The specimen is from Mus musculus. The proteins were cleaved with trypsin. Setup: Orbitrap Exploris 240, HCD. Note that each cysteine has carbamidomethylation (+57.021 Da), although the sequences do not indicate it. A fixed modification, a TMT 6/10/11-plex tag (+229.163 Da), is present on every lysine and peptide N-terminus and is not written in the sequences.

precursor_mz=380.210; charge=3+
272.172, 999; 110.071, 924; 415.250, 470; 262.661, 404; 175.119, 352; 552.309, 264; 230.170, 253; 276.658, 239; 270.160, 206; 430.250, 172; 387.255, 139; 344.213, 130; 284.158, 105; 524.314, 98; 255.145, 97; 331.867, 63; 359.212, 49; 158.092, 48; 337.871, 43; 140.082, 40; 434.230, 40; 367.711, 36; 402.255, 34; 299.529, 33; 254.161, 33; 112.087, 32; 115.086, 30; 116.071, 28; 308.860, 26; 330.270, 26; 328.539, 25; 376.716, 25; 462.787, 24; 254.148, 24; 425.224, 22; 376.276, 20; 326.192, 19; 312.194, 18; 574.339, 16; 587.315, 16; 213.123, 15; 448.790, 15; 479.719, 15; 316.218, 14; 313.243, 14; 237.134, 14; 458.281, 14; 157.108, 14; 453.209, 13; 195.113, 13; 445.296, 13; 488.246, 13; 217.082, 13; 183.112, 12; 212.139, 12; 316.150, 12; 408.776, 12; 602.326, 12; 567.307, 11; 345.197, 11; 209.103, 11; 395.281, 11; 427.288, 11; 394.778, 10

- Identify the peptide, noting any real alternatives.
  {"NAHVTDPR": "very high, 99%"}

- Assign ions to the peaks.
  m/z 272.172: y2
m/z 110.071: immonium H
m/z 415.250: b2
m/z 175.119: y1
m/z 552.309: b3
m/z 230.170: cleaved tag
m/z 276.658: b3^2
m/z 387.255: a2
m/z 344.213: b1
m/z 524.314: a3
m/z 255.145: y2-NH3
m/z 158.092: y1-NH3
m/z 434.230: b6^2
m/z 367.711: b5-H2O^2
m/z 254.161: y2-H2O
m/z 112.087: immonium R-NH3
m/z 376.716: b5^2
m/z 425.224: b6-H2O^2
m/z 326.192: b4^2
m/z 587.315: y5
m/z 316.218: a1
m/z 237.134: int. HV
m/z 157.108: y1-H2O
m/z 453.209: int. HVTD
m/z 488.246: y4
m/z 217.082: int. TD
m/z 316.150: int. VTD
m/z 209.103: int. AH

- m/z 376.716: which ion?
  The ion at m/z 376.716 is b5^2, corresponding to the first 5 residues (NAHVT), charge 2+.